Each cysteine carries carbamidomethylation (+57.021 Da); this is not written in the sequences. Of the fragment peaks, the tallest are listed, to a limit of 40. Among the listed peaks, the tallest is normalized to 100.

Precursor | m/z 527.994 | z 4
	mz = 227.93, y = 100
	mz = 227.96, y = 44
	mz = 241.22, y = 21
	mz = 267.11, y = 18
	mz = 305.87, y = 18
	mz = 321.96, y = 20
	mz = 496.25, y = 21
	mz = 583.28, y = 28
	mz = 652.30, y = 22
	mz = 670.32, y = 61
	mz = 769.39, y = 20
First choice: DQSHKENEEDKVSSSSFR [0.60]; else something unlisted [0.40]
Measured neutral mass: 2107.947 Da
Annotation: y6 670.32 | y5 583.28 | y6-H2O 652.30 | y4 496.25 | y7 769.39

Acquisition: Species in the dataset: Mus musculus and Heterocephalus glaber. Conditions of this sample: extract: in-gel tryptic digest. enzyme=trypsin. The instrument was Orbitrap Exploris 480, and the fragmentation method was HCD.